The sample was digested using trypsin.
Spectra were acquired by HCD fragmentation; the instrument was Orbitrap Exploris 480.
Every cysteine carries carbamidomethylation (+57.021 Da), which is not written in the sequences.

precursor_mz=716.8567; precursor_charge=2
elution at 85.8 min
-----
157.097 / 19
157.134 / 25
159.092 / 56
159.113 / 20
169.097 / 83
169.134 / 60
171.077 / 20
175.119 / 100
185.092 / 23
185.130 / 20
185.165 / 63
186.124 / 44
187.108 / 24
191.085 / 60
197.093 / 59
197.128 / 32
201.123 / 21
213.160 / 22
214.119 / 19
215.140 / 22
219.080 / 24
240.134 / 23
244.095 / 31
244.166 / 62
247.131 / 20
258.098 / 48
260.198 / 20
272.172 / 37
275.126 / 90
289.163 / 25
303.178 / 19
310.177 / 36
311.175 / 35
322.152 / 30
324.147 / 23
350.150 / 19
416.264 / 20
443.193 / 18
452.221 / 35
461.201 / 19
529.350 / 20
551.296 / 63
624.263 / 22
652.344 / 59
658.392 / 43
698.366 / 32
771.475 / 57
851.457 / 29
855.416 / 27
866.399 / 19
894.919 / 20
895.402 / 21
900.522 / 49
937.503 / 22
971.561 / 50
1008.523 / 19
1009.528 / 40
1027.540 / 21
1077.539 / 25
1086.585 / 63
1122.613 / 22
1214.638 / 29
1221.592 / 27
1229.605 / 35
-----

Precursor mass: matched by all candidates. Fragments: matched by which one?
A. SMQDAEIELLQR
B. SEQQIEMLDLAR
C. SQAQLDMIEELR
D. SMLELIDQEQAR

Candidate A: SMQDAEIELLQR.

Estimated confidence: confident
Annotated peaks: y1 (175.119), y9 (1086.585), a2 (191.085), y6 (771.475), y8 (971.561), y7 (900.522), y5 (658.392), y10 (1214.638), b2 (219.080), y4 (529.350), y3 (416.264), y2 (303.178)